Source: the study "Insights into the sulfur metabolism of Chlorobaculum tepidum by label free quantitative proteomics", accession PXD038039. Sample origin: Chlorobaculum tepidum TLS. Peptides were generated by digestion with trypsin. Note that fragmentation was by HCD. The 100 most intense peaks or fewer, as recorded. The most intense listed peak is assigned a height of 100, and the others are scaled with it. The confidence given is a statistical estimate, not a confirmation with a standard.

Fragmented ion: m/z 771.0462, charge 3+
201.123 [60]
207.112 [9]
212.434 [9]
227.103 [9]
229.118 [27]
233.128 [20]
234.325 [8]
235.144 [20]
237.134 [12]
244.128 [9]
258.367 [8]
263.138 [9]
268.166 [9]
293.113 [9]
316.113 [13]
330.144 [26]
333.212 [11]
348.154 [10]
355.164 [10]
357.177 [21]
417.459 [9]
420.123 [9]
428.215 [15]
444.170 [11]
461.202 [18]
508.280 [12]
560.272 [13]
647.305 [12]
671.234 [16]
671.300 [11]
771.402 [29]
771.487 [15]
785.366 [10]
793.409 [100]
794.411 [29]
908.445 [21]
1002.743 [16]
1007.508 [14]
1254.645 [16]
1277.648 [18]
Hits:
1) DLQAEDIVSSPYSIPAYEVSK - very likely, 90%
Mods: none | Molecular formula: C103H159N23O37 | Precursor error: -4.3 ppm | Protein: Alpha-amylase family protein (CT0340, Q8KFI6) | Species: Chlorobaculum tepidum | Measured neutral mass: 2310.117 Da
Peak annotations: y7 at 793.409, a2 at 201.123, y7 M+1 at 794.411, b2 at 229.118, int. SPY-H2O at 330.144, b3 at 357.177, int. PAYE at 461.202, b4 at 428.215, int. PAYEV at 560.272, int. AED at 316.113, int. PAYEVS at 647.305, int. QAED at 444.170, y3 at 333.212, int. SPY at 348.154, b7 at 785.366